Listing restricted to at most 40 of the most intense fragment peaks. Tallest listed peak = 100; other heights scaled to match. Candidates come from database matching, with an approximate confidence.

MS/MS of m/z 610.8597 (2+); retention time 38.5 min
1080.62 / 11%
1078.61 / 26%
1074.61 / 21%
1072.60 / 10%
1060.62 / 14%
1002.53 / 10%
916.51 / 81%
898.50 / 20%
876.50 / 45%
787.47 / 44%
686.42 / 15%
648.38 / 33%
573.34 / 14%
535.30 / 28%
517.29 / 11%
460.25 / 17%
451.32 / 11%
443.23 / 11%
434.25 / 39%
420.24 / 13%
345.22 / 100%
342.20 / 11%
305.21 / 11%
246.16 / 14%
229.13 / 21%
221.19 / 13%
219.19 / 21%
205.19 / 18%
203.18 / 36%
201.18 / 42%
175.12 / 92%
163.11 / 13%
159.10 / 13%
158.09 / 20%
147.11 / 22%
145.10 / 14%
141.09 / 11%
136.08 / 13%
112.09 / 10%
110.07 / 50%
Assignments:
  175.12 y1
  246.16 y2
  345.22 y3
  460.25 y4
  573.34 y5
  686.42 y6
  787.47 y7
  434.25 b1
  535.30 b2
  648.38 b3
  876.50 b5
  158.09 y1-NH3
  229.13 y2-NH3
  517.29 b2-H2O
  342.20 internal LID
  112.09 Imm-R-NH3
Putative peptide: [iTRAQ8plex]-ETLIDVAR
Match probability: 99%
PTMs: an iTRAQ 8-plex tag on the N-terminus | Chemical formula: C46[13C]7H93N14[15N]O17 | Matched intensity: 50% | Measured neutral mass: 1219.705 Da

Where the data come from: organism=Capra hircus. Sample conditions: strain: Anhui white goat; material: ovary; itraq mix: prepubertal and pubertal ovaries. The protease used was trypsin. The instrument in this experiment was Q Exactive HF.